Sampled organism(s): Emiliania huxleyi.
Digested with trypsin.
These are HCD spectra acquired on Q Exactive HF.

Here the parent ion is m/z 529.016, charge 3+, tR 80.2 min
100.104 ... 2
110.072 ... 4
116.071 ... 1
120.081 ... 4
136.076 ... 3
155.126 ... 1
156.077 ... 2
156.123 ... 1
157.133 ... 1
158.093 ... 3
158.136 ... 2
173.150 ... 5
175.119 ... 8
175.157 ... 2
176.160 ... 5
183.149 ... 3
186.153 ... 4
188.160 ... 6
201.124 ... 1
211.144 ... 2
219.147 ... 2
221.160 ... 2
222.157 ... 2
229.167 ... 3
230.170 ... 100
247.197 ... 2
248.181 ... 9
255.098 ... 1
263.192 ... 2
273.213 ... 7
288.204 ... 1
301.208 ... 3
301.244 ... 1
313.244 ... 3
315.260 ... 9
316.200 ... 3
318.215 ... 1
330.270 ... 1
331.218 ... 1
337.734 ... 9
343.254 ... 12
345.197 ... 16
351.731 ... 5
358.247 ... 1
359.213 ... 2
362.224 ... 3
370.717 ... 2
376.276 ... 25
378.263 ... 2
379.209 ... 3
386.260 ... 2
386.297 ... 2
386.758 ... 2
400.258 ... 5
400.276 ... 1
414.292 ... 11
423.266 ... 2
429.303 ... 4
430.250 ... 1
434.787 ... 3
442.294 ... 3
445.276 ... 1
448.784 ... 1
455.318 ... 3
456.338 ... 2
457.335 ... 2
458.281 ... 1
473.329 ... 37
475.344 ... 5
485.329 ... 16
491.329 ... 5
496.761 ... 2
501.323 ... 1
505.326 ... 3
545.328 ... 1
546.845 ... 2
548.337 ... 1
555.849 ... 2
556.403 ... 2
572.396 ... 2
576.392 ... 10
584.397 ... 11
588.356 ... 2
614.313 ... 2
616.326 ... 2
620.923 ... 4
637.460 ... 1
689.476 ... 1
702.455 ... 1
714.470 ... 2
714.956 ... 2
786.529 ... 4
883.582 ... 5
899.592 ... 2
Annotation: y1 +K[TMT6plex] 376.276, y2 +V 475.344, y3 +T 576.392, y4 +I 689.476, y5 +P 786.529, y6 +P 883.582, y6++ 442.294, y7++ +K[TMT6plex] 620.923, b1 +[TMT6plex]-D 345.197, b2 +K[TMT6plex] 702.455, b2++ 351.731, b3++ +P 400.258, b4++ +P 448.784, b5++ +I 505.326, b6++ +T 555.849, y2-H2O 457.335, b6-H2O++ 546.845, intact tag 230.170
Rank 1: [TMT6plex]-DK[TMT6plex]PPITVK[TMT6plex]
Estimated probability: 99%
Competing matches: nothing close
Calculated monoisotopic mass: 1584.0219 Da
Explained intensity: 42%
Backbone bonds with an ion: 7 of 7
Observed mass: 1584.026 Da
Residues the ladder does not order: none